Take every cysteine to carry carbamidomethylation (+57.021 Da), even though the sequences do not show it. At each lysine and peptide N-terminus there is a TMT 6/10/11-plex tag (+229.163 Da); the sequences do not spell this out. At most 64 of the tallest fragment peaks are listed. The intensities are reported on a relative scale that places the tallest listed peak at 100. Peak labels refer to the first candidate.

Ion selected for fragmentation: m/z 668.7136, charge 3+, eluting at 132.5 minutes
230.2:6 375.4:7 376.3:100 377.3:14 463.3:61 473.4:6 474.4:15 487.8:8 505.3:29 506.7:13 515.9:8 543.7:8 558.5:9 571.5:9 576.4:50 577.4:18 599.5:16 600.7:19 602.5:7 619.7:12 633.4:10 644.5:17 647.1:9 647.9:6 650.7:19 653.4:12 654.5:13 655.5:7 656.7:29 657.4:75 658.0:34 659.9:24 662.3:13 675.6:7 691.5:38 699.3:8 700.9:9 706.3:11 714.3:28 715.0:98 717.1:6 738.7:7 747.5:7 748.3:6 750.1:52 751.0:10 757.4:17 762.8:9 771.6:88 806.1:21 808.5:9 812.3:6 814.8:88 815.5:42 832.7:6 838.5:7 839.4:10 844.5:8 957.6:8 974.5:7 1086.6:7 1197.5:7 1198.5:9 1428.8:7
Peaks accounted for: 376.3 -> y1 +K, 463.3 -> y2 +S, 576.4 -> y3 +L, 691.5 -> y4 +D, 738.7 -> y11 2+, 644.5 -> b4, 757.4 -> b5 +L, 844.5 -> b6 +S, 957.6 -> b7 +L, 1086.6 -> b8 +E, 543.7 -> b8 2+, 600.7 -> b9 2+ +N, 657.4 -> b10 2+ +L, 1428.8 -> b11 +D, 715.0 -> b11 2+, 771.6 -> b12 2+ +L, 814.8 -> b13 2+ +S, 558.5 -> y3-H2O, 806.1 -> b13-H2O 2+, 377.3 -> y1 M+1, 577.4 -> y3 M+1
Leading candidate: GELDLSLENLDLSK
Confidence in the match: 99%
Modifications: only the fixed ones
Precursor mass error: -0.1 ppm
Explained intensity: 57%
Backbone bonds with an ion: 11 of 13
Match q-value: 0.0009
Organism: Homo sapiens
Neutral mass: 2003.119 Da

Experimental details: The sample was prepared from Homo sapiens. Digestion: trypsin. Tandem mass spectra were obtained on Orbitrap Fusion Lumos by means of CID fragmentation. Fragments were measured at unit resolution, so match them within 0.5 m/z.